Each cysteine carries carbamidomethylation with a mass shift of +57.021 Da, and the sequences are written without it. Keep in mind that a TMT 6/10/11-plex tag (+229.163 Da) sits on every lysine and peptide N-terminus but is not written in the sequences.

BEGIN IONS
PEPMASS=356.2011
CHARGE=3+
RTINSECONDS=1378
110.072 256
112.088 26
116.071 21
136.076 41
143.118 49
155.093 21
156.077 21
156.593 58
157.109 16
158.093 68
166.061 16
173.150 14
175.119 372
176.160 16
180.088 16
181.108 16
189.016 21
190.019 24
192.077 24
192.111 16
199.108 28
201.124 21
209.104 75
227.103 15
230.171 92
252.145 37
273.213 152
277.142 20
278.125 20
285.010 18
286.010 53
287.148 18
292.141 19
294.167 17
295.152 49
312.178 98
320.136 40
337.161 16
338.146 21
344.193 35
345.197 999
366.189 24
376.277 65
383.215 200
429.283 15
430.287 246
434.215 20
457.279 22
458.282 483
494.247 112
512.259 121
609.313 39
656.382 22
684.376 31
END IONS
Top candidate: DLPEAHR (prob. 0.99)
Calculated monoisotopic mass: 1065.5770 Da
Error: +4.2 ppm
Bonds covered: 6 of 6
Source protein: Alanine--tRNA ligase, mitochondrial (Aars2, Q14CH7)
Protein positions: 808-814
Species: Mus musculus
Stretches of unproven order: none
Fragment matches:
175.119	y1
312.178	y2
156.593	y2^2
383.215	y3
192.111	y3^2
512.259	y4
609.313	y5
345.197	b1
458.282	b2
684.376	b4
157.109	y1-H2O
158.093	y1-NH3
294.167	y2-H2O
295.152	y2-NH3
366.189	y3-NH3
494.247	y4-H2O
430.287	a2
656.382	a4
181.108	int(AH-CO)
199.108	int(PE-CO)
209.104	int(AH)
227.103	int(PE)
320.136	int(EAH-H2O)
338.146	int(EAH)
110.072	H immonium
112.088	R-NH3 immonium
230.171	whole tag

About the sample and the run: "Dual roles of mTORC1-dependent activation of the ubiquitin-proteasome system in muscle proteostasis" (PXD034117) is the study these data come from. The sample derives from Mus musculus. Conditions of this sample: material: skeletal muscle. Digestion protease: trypsin. For these measurements the instrument was Q Exactive HF.